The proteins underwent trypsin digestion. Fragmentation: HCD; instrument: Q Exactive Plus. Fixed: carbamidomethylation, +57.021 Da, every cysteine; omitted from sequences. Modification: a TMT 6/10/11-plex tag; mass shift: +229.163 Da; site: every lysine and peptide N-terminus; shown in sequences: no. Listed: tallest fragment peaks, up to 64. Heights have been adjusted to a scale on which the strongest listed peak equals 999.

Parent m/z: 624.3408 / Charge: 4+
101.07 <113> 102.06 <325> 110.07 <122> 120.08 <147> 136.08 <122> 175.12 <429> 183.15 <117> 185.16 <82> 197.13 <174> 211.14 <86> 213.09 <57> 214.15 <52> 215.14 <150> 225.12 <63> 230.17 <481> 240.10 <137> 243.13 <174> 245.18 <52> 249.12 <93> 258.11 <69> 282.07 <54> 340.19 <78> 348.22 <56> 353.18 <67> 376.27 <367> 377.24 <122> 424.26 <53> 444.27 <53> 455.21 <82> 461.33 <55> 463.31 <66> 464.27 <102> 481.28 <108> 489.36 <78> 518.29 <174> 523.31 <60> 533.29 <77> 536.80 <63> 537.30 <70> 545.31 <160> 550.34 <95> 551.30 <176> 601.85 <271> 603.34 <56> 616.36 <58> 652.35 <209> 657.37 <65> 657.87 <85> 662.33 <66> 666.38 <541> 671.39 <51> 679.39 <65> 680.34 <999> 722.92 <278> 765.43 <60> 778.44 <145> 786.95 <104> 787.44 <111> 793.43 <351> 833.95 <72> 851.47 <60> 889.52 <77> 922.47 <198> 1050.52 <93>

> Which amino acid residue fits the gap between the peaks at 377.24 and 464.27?
That is a gap of 87.03, so it matches serine (S) (residue mass 87.03).

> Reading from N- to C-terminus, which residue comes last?
R, that is, arginine.

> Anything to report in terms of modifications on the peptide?
No, none to report.

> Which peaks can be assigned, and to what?
175.12: y1 +R, 424.26: y5^2, 481.28: y6^2 +N, 545.31: y7^2 +Q, 601.85: y8^2 +L, 666.38: y9^2 +E, 722.92: y10^2 +I, 786.95: y11^2 +Q, 851.47: y12^2 +E, 377.24: b1 +F, 464.27: b2 +S, 551.30: b3 +S, 680.34: b4 +E, 793.43: b5 +L, 922.47: b6 +E, 1050.52: b7 +Q, 536.80: y7-NH3^2, 657.37: y9-H2O^2, 778.44: y11-NH3^2, 533.29: b3-H2O, 662.33: b4-H2O, 523.31: a3, 652.35: a4, 765.43: a5, 215.14: EL-CO internal, 225.12: EL-H2O internal, 240.10: EQ-H2O internal, 243.13: EL internal, 258.11: EQ internal, 101.07: immonium Q, 102.06: immonium E, 120.08: immonium F, 230.17: whole tag, 537.30: y7-NH3^2 M+1, 657.87: y9-H2O^2 M+1, 787.44: y11^2 M+1

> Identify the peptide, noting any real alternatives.
FSSELEQIELQNSIKDR, confident, 99%

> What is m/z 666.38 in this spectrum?
m/z 666.38 corresponds to y9^2, i.e. the last 9 residues (ELQNSIKDR), charge 2+.

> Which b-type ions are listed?
b1, b2, b3, b4, b5, b6 and b7.

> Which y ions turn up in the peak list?
y1, y5, y6, y7, y8, y9, y10, y11 and y12.